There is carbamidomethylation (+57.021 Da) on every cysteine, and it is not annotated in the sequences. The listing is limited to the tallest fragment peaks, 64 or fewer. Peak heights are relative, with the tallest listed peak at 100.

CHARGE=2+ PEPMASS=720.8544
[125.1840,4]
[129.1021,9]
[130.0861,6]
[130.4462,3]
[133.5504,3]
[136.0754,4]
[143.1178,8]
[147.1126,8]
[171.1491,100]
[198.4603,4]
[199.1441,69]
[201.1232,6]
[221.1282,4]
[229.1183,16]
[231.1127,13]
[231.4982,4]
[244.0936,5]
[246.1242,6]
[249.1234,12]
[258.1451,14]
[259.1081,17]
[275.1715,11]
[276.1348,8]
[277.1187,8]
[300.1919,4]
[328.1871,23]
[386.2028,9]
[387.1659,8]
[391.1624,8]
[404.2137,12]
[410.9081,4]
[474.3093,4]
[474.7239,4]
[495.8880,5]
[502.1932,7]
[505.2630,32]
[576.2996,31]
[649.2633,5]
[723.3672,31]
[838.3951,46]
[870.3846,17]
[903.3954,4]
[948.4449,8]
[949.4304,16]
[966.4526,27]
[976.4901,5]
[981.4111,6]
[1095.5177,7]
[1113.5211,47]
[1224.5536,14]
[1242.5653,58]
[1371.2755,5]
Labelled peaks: 147.1126 -> y1 +K | 275.1715 -> y2 +Q | 404.2137 -> y3 +E | 505.2630 -> y4 +T | 576.2996 -> y5 +A | 723.3672 -> y6 +F | 838.3951 -> y7 +D | 966.4526 -> y8 +Q | 1113.5211 -> y9 +F | 1242.5653 -> y10 +E | 199.1441 -> b2 +VV | 328.1871 -> b3 +E | 129.1021 -> y1-18 | 130.0861 -> y1-17 | 258.1451 -> y2-17 | 386.2028 -> y3-18 | 948.4449 -> y8-18 | 949.4304 -> y8-17 | 474.7239 -> y8-18^2 | 1095.5177 -> y9-18 | 1224.5536 -> y10-18 | 171.1491 -> a2 | 300.1919 -> a3 | 201.1232 -> internal VE-28 | 229.1183 -> internal VE | 244.0936 -> internal QD | 249.1234 -> internal EF-28 | 259.1081 -> internal EF-18 | 276.1348 -> internal FQ | 277.1187 -> internal EF | 391.1624 -> internal FQD
Call: VVEFQDFATEQK
Match probability: 0.99
Cleavages seen: 10 of 11; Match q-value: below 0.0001; Protein's organism: Flavobacterium johnsoniae; Observed mass: 1439.694 Da; Residues whose order the peaks leave open: none

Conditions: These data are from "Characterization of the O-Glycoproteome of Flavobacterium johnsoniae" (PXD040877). In terms of species, the sample is from Flavobacterium johnsoniae UW101. Experimental condition: strain: UW101; extract: SDS-PAGE gel bands, trypsin digest. The sample was digested using trypsin. These spectra were measured on Orbitrap Fusion Lumos.